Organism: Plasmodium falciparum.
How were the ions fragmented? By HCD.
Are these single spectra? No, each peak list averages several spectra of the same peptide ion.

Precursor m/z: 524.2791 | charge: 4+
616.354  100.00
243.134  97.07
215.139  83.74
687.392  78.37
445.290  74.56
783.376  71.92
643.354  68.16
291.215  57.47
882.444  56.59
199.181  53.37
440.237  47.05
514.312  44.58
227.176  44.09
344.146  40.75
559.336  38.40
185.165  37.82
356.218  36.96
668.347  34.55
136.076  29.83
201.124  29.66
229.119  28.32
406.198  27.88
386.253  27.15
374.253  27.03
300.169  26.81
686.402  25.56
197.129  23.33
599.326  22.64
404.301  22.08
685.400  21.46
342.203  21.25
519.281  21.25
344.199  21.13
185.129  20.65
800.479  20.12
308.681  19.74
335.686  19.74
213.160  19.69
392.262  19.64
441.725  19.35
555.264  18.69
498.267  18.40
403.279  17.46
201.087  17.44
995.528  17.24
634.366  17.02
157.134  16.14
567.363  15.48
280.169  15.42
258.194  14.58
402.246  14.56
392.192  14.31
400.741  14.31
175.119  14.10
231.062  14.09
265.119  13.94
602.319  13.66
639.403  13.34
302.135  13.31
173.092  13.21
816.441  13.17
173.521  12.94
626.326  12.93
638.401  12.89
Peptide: [iTRAQ4plex]-LQQELDDLLVDLDHQR
Est. probability: 99%
Modified residues: an iTRAQ 4-plex tag on the N-terminus
Calculated mass: 2093.0875 Da
Stretches of unproven order: L5-L8, H14-Q15
Ions assigned:
| m/z | ion |
|---|---|
| 783.376 | y6 |
| 643.354 | b4 |
| 882.444 | y7 |
| 440.237 | y3 |
| 514.312 | b3 |
| 344.146 | internal LDD |
| 668.347 | y5 |
| 386.253 | b2 |
| 342.203 | internal DLL |
| 441.725 | y7^2+ |
| 555.264 | y4 |
| 498.267 | y8^2+ |
| 995.528 | y8 |
| 258.194 | b1 |
| 392.192 | y6^2+ |
| 175.119 | y1 |
| 626.326 | b4-17 |